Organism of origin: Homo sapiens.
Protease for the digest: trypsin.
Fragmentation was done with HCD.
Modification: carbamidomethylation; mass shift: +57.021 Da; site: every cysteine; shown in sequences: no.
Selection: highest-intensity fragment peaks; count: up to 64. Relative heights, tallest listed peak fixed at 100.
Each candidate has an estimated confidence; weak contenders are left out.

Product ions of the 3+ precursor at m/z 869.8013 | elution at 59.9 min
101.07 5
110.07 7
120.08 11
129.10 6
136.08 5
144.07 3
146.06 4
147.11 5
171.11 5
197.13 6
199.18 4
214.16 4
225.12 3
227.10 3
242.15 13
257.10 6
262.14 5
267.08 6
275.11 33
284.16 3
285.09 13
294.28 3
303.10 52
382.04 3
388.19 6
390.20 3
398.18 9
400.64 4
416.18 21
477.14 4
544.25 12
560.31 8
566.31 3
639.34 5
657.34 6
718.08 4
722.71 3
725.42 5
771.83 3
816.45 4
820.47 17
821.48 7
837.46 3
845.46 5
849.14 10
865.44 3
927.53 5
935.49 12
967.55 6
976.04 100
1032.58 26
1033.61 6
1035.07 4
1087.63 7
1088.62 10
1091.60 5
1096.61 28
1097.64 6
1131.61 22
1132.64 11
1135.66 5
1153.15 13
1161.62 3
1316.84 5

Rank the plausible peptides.
(ac)-EMIQLPGARPILDPVDFLGLQDK (confidence 0.99)

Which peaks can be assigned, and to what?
{"y1+": 147.11, "y2+": 262.14, "y3+": 390.20, "y5+": 560.31, "y7+": 820.47, "y8+": 935.49, "y10+": 1131.61, "y10++": 566.31, "y17++": 927.53, "y18++": 976.04, "y19++": 1032.58, "y20++": 1096.61, "y21++": 1153.15, "b2+": 303.10, "b3+": 416.18, "b4+": 544.25, "b5+": 657.34, "y1-H2O+": 129.10, "y18-NH3++": 967.55, "b2-H2O+": 285.09, "b3-H2O+": 398.18, "a1+": 144.07, "a2+": 275.11, "a3+": 388.19, "internal LG": 171.11, "internal PV": 197.13, "internal IQ-CO": 214.16, "internal IQ": 242.15, "imm Q": 101.07, "imm F": 120.08}